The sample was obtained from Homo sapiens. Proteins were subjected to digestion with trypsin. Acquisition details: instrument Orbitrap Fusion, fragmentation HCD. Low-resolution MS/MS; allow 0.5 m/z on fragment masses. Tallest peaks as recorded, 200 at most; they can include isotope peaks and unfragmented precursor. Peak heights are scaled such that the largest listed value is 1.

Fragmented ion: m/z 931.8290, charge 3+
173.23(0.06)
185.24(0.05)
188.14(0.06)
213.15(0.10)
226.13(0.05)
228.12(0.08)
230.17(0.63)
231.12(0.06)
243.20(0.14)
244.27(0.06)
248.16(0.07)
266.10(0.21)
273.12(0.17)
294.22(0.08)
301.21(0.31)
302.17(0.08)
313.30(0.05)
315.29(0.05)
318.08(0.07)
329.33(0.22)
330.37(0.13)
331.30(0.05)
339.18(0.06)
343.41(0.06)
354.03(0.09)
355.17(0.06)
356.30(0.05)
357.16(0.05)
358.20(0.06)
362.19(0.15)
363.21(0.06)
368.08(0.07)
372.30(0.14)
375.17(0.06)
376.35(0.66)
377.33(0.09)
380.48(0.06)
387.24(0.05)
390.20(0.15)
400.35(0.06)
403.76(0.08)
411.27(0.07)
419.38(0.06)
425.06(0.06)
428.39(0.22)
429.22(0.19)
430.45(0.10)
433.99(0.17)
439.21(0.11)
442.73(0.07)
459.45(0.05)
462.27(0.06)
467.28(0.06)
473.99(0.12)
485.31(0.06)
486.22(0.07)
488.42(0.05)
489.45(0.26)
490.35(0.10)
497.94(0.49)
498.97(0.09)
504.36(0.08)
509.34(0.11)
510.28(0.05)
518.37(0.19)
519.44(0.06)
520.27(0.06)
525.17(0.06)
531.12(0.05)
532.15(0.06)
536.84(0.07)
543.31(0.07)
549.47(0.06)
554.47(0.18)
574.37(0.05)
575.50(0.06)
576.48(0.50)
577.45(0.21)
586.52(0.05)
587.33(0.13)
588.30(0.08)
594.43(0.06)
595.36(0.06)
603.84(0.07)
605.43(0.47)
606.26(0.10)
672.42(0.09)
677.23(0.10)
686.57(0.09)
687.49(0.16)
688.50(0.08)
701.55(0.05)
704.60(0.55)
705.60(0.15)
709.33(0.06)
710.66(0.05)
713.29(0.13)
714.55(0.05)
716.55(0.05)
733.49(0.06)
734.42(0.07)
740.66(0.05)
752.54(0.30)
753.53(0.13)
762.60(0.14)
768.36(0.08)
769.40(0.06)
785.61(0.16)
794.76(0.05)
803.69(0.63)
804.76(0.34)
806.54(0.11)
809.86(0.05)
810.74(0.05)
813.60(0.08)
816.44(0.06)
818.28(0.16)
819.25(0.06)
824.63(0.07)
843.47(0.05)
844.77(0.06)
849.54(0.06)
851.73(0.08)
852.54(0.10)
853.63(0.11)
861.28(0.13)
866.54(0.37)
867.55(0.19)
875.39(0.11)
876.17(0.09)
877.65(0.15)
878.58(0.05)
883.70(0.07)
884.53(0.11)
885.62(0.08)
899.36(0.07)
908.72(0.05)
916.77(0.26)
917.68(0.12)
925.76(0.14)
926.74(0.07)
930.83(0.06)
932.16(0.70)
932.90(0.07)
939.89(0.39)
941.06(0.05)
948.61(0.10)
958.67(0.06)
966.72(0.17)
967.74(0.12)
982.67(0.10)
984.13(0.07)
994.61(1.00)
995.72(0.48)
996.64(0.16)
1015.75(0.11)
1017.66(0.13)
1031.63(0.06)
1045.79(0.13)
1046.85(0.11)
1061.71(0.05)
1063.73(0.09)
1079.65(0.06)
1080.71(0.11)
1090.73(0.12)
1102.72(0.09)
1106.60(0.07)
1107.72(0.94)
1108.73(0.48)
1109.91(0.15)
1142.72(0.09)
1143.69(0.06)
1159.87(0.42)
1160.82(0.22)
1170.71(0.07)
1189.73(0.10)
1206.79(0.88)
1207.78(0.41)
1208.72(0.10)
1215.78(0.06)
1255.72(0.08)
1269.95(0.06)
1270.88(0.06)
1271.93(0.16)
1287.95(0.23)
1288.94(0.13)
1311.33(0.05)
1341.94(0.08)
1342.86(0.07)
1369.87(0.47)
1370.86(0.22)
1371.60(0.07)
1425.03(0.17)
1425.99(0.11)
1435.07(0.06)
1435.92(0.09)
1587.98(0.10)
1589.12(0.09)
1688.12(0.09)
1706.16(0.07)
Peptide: (+229.16)-C(+57.02)QSFNQLVYHQNEIVQSLK(+229.16)
Match probability: 99%
PTMs: a TMT 6/10/11-plex tag on the N-terminus, carbamidomethylation on C1 and a TMT 6/10/11-plex tag on K19 | Chemical formula: C118[13C]8H199N31[15N]2O36S | Error: -1.2 ppm | Intensity explained: 49% | Bond coverage: 17 of 18 | Taxon: Homo sapiens
Annotation: 376.35 y(1)+ +K(+229.16); 489.45 y(2)+ +L; 576.48 y(3)+ +S; 704.60 y(4)+ +Q; 803.69 y(5)+ +V; 916.77 y(6)+ +I; 1045.79 y(7)+ +E; 1159.87 y(8)+ +N; 1287.95 y(9)+ +Q; 1425.03 y(10)+ +H; 713.29 y(10)++; 1587.98 y(11)+ +Y; 794.76 y(11)++; 518.37 b(2)+ +(+229.16)-C(+57.02)Q; 605.43 b(3)+ +S; 752.54 b(4)+ +F; 866.54 b(5)+ +N; 994.61 b(6)+ +Q; 497.94 b(6)++; 1107.72 b(7)+ +L; 1206.79 b(8)+ +V; 1369.87 b(9)+ +Y; 818.28 b(11)++ +HQ; 875.39 b(12)++ +N; 939.89 b(13)++ +E; 686.57 y(4)-H2O+; 849.54 b(5)-NH3+; 1189.73 b(8)-NH3+; 785.61 y(11)-H2O++ or y(5)-H2O+; 377.33 y(1)+ iso1; 490.35 y(2)+ iso1; 519.44 b(2)+ iso1; 606.26 b(3)+ iso1; 705.60 y(4)+ iso1; 753.53 b(4)+ iso1; 804.76 y(5)+ iso1; 867.55 b(5)+ iso1; 917.68 y(6)+ iso1; 995.72 b(6)+ iso1; 1108.73 b(7)+ iso1; 1160.82 y(8)+ iso1; 1207.78 b(8)+ iso1; 1288.94 y(9)+ iso1; 1370.86 b(9)+ iso1; 1425.99 y(10)+ iso1; 1589.12 y(11)+ iso1